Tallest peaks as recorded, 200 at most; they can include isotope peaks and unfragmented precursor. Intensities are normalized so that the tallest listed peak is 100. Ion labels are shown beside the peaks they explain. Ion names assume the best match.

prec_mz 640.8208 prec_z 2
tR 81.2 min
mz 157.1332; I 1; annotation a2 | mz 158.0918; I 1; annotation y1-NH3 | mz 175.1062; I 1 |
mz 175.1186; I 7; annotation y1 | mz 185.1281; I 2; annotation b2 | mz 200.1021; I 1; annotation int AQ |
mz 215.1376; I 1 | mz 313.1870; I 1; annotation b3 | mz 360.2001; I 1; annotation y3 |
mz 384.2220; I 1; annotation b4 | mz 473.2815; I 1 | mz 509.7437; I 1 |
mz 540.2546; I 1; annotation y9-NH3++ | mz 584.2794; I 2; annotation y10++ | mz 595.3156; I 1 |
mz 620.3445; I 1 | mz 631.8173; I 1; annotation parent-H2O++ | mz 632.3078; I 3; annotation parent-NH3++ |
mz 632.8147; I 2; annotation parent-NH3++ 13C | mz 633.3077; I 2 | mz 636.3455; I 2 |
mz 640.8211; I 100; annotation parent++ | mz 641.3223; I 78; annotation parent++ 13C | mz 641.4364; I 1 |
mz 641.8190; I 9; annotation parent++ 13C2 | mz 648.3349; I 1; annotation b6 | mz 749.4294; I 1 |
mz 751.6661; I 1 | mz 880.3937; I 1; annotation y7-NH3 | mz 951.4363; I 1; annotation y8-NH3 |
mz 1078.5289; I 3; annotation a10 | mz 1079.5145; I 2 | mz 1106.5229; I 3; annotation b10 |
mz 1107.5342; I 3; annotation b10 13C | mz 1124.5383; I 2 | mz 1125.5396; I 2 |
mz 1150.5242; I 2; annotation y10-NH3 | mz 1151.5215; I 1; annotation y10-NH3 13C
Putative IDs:
1. IAQALELC(+57.02)GQR with a sodium ion in place of a proton (+21.982 Da); the site is not settled 0.90
Protein match: Small ribosomal subunit protein uS4 (rpsD, O52759)
Protein positions: 155-165

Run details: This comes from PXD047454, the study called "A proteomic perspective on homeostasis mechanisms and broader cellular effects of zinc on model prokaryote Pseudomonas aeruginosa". Material from Pseudomonas aeruginosa PAO1 was analysed. Digestion enzyme: trypsin. Mass spectrometer: Q Exactive.